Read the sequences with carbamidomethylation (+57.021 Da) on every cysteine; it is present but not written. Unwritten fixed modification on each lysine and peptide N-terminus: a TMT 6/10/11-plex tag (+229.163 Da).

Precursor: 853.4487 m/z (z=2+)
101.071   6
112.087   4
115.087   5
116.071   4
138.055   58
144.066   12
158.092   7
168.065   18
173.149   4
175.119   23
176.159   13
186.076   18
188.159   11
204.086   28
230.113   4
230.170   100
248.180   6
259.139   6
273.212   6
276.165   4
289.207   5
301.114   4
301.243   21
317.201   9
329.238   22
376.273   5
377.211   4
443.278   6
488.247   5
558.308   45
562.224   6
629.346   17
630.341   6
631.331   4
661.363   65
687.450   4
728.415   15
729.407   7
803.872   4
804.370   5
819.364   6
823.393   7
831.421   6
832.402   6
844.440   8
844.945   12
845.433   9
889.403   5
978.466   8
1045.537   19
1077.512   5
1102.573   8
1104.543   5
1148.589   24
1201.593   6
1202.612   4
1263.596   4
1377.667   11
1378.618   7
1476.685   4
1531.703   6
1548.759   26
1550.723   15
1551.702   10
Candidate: VNDAVTTDGVQTTR
ID confidence: 99%
Modified residues: only the fixed ones
Formula: C67[13C]4H121N20[15N]O27
Precursor mass error: -1.0 ppm
Bonds covered: 10 of 13
Measured neutral mass: 1704.883 Da
Order taken from the database: T6-D8, V10-Q11
Explained peaks: Imm-Q (101.07) | Imm-R-NH3 (112.09) | y1-NH3 (158.09) | y1 (175.12) | QT internal (230.11) | whole tag (230.17) | y2-NH3 (259.14) | y2 (276.17) | NDA internal (301.11) | a1 (301.24) | b1 (329.24) | y3 (377.21) | b2 (443.28) | y4-NH3 (488.25) | b3 (558.31) | b4 (629.35) | y6 (661.36) | b5 (728.42) | parent-H2O^2 (844.44) | parent-NH3^2 (844.95) | y9 (978.47) | b8 (1045.54) | b9 (1102.57) | y11 (1148.59) | y12 (1263.60) | y13 (1377.67)

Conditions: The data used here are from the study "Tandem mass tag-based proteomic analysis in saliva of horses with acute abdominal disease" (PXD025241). organism=Equus caballus. The sample: material: saliva; mixed conditions: acute abdominal disease and healthy horses with pooled internal standard. Digestion: trypsin. Acquisition was done on Q Exactive Plus.